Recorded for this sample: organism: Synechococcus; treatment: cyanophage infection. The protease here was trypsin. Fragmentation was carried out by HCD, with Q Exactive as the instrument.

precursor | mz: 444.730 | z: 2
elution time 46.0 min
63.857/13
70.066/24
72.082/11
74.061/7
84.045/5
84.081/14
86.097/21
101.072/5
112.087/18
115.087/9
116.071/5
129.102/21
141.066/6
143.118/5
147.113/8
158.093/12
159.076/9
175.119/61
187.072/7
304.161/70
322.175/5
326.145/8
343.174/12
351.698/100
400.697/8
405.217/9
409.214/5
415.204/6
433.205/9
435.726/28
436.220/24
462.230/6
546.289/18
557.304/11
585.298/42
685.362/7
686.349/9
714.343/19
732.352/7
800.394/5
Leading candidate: ADRLEER
How sure: 99%
PTMs: none | Elemental formula: C35H61N13O14 | Explained intensity: 76% | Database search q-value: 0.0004 | Measured neutral mass: 887.445 Da
Marked peaks: 84.045 [Imm-E-H2O]; 86.097 [Imm-L/I]; 112.087 [Imm-R-NH3]; 158.093 [y1-NH3]; 159.076 [a2]; 175.119 [y1]; 187.072 [b2]; 304.161 [y2]; 326.145 [b3-NH3]; 343.174 [b3]; 351.698 [y5++]; 400.697 [y6-NH3++]; 409.214 [y6++]; 433.205 [y3]; 435.726 [parent-H2O++]; 436.220 [parent-NH3++]; 546.289 [y4]; 557.304 [a5]; 585.298 [b5]; 685.362 [y5-NH3]; 686.349 [a6]; 714.343 [b6]; 800.394 [y6-NH3]